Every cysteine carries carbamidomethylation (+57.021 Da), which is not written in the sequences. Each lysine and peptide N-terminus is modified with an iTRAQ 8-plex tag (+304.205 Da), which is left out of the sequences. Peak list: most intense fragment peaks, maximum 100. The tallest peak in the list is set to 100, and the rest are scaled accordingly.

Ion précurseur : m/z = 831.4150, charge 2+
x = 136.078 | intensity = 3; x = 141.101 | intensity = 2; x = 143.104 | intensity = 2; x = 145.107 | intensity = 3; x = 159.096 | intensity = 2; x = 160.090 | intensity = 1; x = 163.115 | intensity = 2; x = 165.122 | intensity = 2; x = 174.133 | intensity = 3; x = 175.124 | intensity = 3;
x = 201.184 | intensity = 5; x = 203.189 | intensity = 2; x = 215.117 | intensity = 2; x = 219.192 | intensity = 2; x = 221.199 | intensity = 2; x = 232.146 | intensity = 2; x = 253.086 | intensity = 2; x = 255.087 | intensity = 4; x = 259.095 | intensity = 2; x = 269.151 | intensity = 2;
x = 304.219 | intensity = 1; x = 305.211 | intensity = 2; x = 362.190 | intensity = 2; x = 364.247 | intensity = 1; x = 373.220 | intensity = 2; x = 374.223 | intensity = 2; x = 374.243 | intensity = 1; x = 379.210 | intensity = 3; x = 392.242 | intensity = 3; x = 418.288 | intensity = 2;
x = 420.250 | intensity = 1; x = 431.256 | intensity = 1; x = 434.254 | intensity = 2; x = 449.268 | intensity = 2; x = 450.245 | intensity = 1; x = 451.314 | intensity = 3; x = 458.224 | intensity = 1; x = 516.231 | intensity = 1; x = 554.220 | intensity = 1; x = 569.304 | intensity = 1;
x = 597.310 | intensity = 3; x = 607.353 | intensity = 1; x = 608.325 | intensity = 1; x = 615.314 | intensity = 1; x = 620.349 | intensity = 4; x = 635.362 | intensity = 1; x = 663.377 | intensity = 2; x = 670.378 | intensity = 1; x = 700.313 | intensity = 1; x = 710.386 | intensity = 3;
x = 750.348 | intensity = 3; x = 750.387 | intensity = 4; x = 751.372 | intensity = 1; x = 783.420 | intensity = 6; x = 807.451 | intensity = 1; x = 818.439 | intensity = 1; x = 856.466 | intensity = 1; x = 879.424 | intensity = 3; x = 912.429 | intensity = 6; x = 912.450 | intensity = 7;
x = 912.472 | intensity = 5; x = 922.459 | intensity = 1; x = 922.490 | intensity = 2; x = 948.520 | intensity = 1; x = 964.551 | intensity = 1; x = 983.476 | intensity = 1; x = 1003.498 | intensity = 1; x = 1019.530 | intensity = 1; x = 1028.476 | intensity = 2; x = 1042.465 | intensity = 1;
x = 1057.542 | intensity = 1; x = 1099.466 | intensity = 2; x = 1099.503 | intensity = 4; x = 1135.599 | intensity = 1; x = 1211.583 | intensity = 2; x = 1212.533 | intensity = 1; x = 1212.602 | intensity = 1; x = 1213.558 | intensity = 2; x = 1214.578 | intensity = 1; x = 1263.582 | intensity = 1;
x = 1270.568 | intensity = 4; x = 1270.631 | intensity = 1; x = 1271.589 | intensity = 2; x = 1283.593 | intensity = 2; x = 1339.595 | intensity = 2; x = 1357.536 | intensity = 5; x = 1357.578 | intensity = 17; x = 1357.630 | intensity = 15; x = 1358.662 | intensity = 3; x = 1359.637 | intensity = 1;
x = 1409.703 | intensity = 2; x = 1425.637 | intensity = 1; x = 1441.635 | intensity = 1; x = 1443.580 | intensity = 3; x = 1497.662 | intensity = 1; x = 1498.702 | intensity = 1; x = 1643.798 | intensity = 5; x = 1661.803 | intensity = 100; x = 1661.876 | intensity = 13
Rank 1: SGWDEYGIAFGR - 0.99
PTMs: only the fixed ones
Calculated mass: 1660.8152 Da
Explained intensity: 16%
Bonds covered: 8 of 11
Residues the ladder does not order: W3-D4, F10-R12
Matched peaks: 379.210 [y3] | 450.245 [y4] | 620.349 [y6] | 783.420 [y7] | 912.450 [y8] | 1213.558 [y10] | 1270.568 [y11] | 392.242 [b1] | 449.268 [b2] | 750.387 [b4] | 879.424 [b5] | 1042.465 [b6] | 1099.503 [b7] | 1212.602 [b8] | 215.117 [y2-NH3] | 431.256 [b2-H2O] | 364.247 [a1] | 607.353 [a3] | 136.078 [Y immonium] | 305.211 [tag ion]

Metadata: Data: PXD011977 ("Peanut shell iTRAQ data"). organism=Arachis hypogaea. The sample: run type: fraction series; material: shell; extract: high-pH reversed-phase peptide fraction; itraq channels: mixed treatment conditions. Proteins were digested with trypsin. Which instrument? TripleTOF 5600.